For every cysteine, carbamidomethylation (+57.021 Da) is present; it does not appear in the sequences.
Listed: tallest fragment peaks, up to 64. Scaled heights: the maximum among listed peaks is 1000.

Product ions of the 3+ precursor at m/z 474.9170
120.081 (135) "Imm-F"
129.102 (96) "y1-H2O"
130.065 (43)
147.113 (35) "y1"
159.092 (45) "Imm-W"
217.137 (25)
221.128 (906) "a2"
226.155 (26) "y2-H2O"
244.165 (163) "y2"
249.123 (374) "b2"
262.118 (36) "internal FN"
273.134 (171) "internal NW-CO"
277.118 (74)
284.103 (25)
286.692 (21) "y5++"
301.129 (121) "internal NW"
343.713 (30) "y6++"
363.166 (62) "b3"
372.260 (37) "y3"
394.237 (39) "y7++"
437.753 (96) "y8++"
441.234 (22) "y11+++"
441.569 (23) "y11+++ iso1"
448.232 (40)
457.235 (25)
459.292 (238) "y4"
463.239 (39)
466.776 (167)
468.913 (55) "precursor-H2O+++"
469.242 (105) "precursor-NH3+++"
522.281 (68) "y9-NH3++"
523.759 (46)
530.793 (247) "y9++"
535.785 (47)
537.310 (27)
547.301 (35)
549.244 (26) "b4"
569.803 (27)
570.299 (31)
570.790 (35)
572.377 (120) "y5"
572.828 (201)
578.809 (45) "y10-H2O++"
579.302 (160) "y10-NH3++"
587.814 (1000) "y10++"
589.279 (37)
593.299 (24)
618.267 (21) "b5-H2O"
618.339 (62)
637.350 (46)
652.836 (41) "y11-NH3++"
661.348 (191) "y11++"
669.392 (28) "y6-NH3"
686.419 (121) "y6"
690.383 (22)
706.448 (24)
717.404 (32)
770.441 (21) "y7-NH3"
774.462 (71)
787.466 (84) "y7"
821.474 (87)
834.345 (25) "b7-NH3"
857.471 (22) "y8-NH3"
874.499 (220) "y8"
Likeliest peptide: TFNWSTNLSKPK (confidence 0.99)
Error: -0.8 ppm | Bonds covered: 11 of 11 | Neutral mass: 1421.729 Da | Residues whose order the peaks leave open: none
Likely interfering peptide: FEAVEKVAVICR (3+, m/z 474.26): 277.118 (b2) | 448.232 (y3) | 547.301 (y4) | 618.339 (y5) | 717.404 (y6)

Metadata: Sample details: run type: standard. Note that fragmentation was by HCD. No biological sample was used; the peptides were synthesised.